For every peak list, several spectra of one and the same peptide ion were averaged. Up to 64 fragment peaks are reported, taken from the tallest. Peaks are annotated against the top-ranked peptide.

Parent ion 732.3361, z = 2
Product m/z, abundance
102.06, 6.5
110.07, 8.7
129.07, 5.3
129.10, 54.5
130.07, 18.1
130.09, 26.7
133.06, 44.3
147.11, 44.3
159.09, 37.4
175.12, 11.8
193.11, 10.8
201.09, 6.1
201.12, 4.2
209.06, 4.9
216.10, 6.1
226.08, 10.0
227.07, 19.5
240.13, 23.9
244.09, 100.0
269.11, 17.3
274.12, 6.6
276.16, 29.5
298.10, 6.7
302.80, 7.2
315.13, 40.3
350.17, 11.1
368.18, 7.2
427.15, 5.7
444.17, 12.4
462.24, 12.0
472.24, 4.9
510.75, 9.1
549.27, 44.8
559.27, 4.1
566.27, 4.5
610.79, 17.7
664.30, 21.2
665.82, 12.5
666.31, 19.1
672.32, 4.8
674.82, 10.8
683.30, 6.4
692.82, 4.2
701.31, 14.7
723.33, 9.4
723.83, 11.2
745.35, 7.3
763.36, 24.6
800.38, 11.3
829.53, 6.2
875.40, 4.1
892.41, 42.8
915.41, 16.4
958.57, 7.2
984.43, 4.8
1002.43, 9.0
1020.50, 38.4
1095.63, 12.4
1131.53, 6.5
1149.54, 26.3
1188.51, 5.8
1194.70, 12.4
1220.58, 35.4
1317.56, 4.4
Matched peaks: y1 (147.11), y2 (276.16), y3 (462.24), y4 (549.27), y5 (664.30), y6 (763.36), y7 (892.41), y8 (1020.50), y8²⁺ (510.75), y9 (1149.54), y10 (1220.58), y10²⁺ (610.79), y11²⁺ (674.82), b2 (244.09), b3 (315.13), b4 (444.17), b6 (701.31), b7 (800.38), b8 (915.41), b9 (1002.43), b10 (1188.51), b11 (1317.56), y1-H2O (129.10), y1-NH3 (130.09), y6-H2O (745.35), y9-H2O (1131.53), y9-H2O²⁺ (566.27), y11-H2O²⁺ (665.82), y11-NH3²⁺ (666.31), b2-H2O (226.08), b2-NH3 (227.07), b3-NH3 (298.10), b4-NH3 (427.15), b6-H2O (683.30), b9-H2O (984.43), a2 (216.10), p-H2O²⁺ (723.33), p-NH3²⁺ (723.83), int. AE (201.09), int. SW (274.12), int. KEVD (472.24), Imm-E (102.06), Imm-W (159.09)
Sequence: DQAEKEVDSWEK
P(correct): 99%
Modifications: none | Chemical formula: C62H94N16O25 | Intensity explained: 79%

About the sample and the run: The biological material was derived from Escherichia coli. MS/MS fragmentation: HCD.